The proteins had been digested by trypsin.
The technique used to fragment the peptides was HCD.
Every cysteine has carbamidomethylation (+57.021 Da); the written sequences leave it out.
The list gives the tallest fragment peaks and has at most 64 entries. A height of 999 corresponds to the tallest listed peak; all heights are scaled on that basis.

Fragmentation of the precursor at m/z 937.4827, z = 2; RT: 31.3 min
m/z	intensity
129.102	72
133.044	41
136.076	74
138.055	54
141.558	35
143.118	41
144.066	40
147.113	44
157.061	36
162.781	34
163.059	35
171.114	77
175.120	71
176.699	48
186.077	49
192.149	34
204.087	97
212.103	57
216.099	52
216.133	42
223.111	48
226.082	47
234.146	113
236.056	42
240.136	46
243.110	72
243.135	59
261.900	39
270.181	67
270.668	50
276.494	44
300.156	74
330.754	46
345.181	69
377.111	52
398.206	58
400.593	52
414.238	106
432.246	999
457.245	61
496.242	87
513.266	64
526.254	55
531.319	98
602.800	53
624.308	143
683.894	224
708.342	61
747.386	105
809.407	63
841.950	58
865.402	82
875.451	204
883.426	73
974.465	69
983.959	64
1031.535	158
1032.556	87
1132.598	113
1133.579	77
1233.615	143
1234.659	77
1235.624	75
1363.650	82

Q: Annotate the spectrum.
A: 147.113: y1+ +K, 234.146: y2+ +S, 432.246: y4+ +PT, 531.319: y5+ +V, 747.386: y7+ +SE, 875.451: y9+ +GA, 1031.535: y11+ +GV, 1132.598: y12+ +T, 1233.615: y13+ +T, 270.181: b3+ +VGL, 513.266: b5+ +EN, 216.133: y2-H2O+, 414.238: y4-H2O+, 496.242: b5-NH3+, 624.308: b6-NH3+, 883.426: b9-NH3+, 129.102: a2+, 143.118: internal GL-CO, 171.114: internal GL, 216.099: internal GAS, 243.110: internal NQ, 243.135: internal LE, 300.156: internal GLE

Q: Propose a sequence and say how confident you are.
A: VGLENQTTGVGASEVPTSK
Certainty: confident, 99%
Not ruled out: nothing close

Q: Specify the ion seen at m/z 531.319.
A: That's y5+ at m/z 531.319, in other words the last 5 residues (VPTSK), charge 1+.

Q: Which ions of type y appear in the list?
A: y1, y2, y4, y5, y7, y9, y11, y12 and y13.